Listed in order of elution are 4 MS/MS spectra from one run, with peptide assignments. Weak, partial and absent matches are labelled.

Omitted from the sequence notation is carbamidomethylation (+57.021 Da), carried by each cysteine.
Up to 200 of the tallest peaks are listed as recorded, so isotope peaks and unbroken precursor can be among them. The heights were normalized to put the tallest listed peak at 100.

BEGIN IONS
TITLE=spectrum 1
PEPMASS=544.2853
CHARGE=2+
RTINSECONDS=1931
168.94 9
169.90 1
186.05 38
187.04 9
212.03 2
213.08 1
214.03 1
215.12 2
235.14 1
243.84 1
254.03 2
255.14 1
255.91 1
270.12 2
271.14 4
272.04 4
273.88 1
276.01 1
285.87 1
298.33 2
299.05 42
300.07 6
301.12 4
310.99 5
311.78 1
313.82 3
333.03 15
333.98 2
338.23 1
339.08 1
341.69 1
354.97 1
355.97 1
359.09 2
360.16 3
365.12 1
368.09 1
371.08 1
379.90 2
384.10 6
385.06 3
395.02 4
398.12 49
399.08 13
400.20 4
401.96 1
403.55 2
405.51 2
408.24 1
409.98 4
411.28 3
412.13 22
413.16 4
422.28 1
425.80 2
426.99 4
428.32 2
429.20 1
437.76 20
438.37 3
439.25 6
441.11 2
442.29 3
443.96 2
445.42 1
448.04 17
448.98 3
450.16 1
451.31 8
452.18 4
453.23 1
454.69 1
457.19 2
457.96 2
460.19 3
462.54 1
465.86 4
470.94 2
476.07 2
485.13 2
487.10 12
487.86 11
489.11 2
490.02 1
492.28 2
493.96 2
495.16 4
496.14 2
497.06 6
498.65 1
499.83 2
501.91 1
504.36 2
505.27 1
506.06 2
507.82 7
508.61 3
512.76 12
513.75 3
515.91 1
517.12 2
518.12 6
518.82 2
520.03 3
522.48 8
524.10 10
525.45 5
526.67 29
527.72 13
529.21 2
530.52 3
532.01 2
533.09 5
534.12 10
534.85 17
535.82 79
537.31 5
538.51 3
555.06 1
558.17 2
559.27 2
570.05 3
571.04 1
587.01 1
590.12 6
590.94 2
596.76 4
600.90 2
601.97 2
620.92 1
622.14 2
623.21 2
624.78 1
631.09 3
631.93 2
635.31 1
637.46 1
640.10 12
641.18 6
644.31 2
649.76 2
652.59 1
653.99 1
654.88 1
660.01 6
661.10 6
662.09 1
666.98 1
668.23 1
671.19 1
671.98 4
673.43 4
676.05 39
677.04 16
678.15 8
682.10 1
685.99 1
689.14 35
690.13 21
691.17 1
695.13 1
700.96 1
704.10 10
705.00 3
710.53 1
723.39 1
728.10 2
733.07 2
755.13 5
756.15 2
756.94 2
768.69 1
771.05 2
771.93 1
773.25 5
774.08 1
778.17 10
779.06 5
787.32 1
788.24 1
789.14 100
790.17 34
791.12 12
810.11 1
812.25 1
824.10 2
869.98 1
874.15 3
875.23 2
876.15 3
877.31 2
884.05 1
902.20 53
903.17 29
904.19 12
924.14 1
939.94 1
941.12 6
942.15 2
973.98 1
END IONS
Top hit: GQILEVDGEK [0.98]
Mass error: +0.3 ppm | Matched intensity: 38% | Stretches of unproven order: G1-Q2, E5-V6, G8-K10
Peak assignments:
  333.03 y(3)
  448.04 y(4)
  676.05 y(6)
  789.14 y(7)
  902.20 y(8)
  186.05 b(2)
  299.05 b(3)
  412.13 b(4)
  640.10 b(6)
  755.13 b(7)
  529.21 y(5)-H2O
  168.94 b(2)-NH3
  524.10 b(5)-NH3
  623.21 b(6)-NH3
  384.10 a(4)
  413.16 b(4) isotope
  448.98 y(4) isotope
  641.18 b(6) isotope
  677.04 y(6) isotope
  756.15 b(7) isotope
  790.17 y(7) isotope
  903.17 y(8) isotope

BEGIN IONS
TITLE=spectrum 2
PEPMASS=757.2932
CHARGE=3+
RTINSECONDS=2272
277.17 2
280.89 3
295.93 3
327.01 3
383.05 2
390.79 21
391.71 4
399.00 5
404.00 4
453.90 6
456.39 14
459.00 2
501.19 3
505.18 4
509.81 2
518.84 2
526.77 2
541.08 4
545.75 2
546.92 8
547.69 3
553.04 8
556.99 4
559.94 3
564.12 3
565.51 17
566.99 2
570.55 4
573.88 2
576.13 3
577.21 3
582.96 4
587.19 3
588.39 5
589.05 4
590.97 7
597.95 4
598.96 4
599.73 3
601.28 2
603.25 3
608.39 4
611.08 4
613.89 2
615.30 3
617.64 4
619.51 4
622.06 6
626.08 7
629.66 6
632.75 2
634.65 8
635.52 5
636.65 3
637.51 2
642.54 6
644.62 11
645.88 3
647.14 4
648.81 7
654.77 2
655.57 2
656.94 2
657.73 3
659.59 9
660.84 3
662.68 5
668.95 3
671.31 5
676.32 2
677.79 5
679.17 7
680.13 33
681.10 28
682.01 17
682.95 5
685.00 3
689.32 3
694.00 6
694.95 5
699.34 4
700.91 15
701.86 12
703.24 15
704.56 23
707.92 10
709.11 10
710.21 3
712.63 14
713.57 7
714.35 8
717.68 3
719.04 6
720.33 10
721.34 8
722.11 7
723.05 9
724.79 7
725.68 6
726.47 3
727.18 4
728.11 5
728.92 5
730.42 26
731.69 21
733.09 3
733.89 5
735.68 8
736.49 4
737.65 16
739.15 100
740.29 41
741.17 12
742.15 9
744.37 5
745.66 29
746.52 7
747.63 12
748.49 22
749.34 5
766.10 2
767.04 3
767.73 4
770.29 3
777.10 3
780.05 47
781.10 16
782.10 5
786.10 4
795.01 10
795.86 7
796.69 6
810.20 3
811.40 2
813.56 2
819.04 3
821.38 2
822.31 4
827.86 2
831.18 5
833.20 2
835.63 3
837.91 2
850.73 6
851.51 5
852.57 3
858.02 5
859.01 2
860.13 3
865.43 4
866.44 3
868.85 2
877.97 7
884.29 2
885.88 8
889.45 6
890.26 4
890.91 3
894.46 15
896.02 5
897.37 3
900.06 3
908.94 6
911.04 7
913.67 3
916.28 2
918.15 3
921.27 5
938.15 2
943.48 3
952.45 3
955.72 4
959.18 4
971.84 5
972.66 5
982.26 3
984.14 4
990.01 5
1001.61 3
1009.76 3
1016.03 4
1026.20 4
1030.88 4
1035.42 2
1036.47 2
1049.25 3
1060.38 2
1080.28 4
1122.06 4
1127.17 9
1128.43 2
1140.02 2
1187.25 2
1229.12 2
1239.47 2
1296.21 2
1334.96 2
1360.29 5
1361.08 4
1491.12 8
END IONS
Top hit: M[Oxidation]YGGGAGAGMNM[Oxidation]GGDMPGGDYSGK [0.65]; alternatively M[Oxidation]YGGGAGAGM[Oxidation]NMGGDMPGGDYSGK [0.20]; alternatively other [0.15]
Same sequence; the site is what is uncertain.
Peak assignments (first sequence):
  780.05 y(8)
  390.79 y(8)++
  456.39 y(9)++
  644.62 y(13)++
  553.04 b(6)
  565.51 b(12)++
  680.13 b(15)++
  745.66 b(16)++
  894.46 y(9)-NH3
  720.33 b(9)-H2O
  781.10 y(8) isotope

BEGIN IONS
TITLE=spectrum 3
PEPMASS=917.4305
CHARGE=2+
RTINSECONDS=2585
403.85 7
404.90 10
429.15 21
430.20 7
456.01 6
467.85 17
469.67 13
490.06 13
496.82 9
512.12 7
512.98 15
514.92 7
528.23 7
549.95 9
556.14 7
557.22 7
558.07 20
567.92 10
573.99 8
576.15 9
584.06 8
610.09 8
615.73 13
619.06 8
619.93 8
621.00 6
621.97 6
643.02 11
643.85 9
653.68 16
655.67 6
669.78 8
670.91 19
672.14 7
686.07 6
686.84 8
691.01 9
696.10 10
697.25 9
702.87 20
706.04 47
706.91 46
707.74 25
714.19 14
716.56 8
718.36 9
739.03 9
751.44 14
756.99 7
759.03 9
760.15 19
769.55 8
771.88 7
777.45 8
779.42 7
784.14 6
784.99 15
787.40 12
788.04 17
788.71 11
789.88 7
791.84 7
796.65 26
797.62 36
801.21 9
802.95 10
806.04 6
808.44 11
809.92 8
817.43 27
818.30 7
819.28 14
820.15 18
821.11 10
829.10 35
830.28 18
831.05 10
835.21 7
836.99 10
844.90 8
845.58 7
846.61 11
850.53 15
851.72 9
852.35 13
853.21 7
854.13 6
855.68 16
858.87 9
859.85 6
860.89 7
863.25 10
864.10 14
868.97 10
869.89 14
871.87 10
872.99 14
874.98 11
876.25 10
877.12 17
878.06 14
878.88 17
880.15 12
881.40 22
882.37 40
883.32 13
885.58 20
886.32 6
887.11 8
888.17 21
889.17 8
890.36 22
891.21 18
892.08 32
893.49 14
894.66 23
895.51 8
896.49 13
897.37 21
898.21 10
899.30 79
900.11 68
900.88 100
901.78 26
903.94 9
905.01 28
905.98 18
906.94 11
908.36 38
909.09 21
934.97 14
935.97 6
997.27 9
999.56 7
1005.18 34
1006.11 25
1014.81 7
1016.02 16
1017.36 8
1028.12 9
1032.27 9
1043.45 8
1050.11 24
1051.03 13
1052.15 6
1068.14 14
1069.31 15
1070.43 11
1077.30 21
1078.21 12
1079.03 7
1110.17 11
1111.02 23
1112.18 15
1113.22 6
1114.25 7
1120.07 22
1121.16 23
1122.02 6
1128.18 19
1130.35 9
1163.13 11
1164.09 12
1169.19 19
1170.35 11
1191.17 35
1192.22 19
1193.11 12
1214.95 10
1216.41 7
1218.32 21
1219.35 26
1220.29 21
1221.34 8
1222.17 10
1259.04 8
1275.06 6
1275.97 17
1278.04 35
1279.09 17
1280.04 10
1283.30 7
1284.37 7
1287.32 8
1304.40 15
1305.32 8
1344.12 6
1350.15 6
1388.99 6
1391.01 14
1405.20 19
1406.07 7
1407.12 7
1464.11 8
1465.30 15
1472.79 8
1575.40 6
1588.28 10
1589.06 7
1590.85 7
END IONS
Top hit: LQQCLADGELSEEDVK [0.99]
Mass error: +0.1 ppm | Matched intensity: 15% | Stretches of unproven order: L1-C4, E13-K16
Peak assignments:
  490.06 y(4)
  619.06 y(5)
  706.04 y(6)
  819.28 y(7)
  1005.18 y(9)
  1191.17 y(11)
  1304.40 y(12)
  643.02 b(5)
  714.19 b(6)
  829.10 b(7)
  886.32 b(8)
  1128.18 b(10)
  1575.40 y(14)-NH3
  512.12 b(4)-H2O
  512.98 b(4)-NH3
  696.10 b(6)-H2O
  997.27 b(9)-H2O
  686.07 a(6)
  801.21 a(7) or y(7)-H2O
  908.36 precursor-H2O++
  830.28 b(7) isotope
  1006.11 y(9) isotope
  1192.22 y(11) isotope
  1305.32 y(12) isotope

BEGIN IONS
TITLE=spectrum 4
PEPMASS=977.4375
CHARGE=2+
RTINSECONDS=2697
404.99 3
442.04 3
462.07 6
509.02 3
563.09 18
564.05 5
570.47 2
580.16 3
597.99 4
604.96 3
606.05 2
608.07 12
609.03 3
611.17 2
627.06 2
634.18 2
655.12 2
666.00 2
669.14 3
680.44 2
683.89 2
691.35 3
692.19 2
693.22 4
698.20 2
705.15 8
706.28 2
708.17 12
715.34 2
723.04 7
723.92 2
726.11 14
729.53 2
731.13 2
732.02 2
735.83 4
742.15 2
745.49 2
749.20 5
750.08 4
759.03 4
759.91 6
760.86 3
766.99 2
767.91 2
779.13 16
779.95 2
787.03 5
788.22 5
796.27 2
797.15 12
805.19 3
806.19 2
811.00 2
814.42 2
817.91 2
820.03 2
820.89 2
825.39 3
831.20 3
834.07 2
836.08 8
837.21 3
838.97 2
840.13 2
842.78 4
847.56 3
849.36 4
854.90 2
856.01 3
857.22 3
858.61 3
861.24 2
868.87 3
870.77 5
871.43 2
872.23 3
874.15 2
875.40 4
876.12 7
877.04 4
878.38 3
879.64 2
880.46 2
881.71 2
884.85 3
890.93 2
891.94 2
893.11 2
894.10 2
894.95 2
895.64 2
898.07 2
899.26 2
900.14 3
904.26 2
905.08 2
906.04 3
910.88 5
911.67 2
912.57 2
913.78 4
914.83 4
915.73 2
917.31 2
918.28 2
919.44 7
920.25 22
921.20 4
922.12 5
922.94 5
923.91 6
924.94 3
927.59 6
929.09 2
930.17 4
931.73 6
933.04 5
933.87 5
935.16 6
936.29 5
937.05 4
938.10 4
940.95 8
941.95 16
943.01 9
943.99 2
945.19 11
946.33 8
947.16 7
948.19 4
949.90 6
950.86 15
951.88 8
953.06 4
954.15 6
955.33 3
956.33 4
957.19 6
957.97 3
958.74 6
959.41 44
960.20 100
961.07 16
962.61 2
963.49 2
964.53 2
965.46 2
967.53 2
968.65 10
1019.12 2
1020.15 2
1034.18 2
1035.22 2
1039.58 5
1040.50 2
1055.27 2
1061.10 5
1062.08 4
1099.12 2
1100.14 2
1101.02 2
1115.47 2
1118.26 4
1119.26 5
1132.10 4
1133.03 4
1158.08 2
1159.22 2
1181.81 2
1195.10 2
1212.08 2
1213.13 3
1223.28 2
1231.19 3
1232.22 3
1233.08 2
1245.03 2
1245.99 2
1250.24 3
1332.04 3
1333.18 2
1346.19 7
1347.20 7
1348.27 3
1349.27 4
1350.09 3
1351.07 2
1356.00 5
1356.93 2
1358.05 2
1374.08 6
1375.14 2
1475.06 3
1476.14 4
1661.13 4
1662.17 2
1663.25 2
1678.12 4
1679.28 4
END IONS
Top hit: VGLGYDHNYVLDCGDEK [0.90]
Mass error: +1.5 ppm | Matched intensity: 5% | Stretches of unproven order: V1-Y9, C13-K17
Peak assignments:
  608.07 y(5)
  723.04 y(6)
  836.08 y(7)
  935.16 y(8)
  1118.26 b(10)
  462.07 a(5)
  609.03 y(5) isotope
  723.92 y(6) isotope
  837.21 y(7) isotope

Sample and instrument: The proteins were cleaved with trypsin. Which fragmentation method? CID. MS2 resolution: low (0.5 m/z tolerance).